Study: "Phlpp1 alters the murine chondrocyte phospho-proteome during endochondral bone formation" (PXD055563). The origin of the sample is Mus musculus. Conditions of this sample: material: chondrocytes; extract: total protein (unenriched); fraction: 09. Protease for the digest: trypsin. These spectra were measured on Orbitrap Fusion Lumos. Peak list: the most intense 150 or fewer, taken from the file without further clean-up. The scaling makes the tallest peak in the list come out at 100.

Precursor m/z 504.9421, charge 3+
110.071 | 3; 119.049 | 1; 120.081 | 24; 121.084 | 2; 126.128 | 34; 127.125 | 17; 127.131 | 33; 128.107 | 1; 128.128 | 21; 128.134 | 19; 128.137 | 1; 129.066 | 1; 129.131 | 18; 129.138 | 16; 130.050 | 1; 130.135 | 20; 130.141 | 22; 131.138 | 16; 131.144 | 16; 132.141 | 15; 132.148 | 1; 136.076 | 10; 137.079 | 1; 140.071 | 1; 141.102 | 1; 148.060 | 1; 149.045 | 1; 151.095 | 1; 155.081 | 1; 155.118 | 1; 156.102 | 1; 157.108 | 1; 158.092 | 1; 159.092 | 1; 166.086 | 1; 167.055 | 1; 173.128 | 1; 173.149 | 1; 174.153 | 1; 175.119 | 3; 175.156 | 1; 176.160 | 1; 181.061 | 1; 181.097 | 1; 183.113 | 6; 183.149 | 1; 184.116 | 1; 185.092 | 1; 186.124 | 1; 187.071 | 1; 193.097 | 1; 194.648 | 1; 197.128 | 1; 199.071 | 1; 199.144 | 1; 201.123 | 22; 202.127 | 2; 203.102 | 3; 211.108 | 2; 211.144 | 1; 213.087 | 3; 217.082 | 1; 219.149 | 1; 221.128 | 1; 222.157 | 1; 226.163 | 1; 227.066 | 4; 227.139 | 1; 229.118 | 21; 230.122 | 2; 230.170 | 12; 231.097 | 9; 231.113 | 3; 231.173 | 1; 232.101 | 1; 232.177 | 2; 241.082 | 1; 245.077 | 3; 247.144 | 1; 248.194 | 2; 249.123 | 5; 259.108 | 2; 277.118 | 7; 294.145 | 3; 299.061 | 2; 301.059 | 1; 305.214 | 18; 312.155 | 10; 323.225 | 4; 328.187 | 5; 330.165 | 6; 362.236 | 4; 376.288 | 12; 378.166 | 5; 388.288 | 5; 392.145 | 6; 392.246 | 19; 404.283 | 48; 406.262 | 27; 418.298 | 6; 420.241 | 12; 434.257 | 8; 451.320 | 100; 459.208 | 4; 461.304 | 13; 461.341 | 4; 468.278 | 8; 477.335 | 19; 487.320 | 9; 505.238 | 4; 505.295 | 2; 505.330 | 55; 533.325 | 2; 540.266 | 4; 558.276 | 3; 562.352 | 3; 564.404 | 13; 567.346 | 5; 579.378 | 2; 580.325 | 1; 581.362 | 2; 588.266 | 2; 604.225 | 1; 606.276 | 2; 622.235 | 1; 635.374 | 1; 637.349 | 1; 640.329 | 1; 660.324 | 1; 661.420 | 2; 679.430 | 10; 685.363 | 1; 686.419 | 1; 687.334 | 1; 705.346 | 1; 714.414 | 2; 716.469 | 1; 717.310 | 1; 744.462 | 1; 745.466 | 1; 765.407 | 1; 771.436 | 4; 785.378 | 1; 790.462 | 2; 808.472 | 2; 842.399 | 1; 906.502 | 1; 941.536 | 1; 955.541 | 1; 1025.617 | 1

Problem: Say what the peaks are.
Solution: y1 451.32 | reporter ion 126.13 | reporter ion 127.13 | imm F 120.08 | a2 201.12 | reporter ion 130.14 | b2 229.12 | reporter ion 128.13 | reporter ion 130.14 | reporter ion 128.13 | whole tag 305.21 | reporter ion 129.13 | reporter ion 127.13 | reporter ion 131.14 | reporter ion 131.14 | reporter ion 129.14 | reporter ion 132.14 | y2 564.40 | int EVT-H2O 312.16 | y3 679.43 | int FED 392.15 | int EVT 330.17 | b3 328.19 | int TEF 378.17 | int EVTE 459.21 | b5-H2O 540.27 | b5 558.28 | imm F M+1 121.08 | a2 M+1 202.13 | b2 M+1 230.12 | y4-H2O 790.46 | b2-H2O 211.11 | y4 808.47 | y3-H2O 661.42 | b6-H2O 687.33 | b6 705.35 | y5 955.54 | reporter ion 132.15 | reporter ion 128.14 | y1^2+ 226.16

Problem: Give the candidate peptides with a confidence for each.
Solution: VEVTEFEDIK[TMTpro]
Chance of being right: 0.99

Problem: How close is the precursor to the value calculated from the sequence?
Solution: Theoretical m/z = 504.9421, thus error = +0.1 ppm.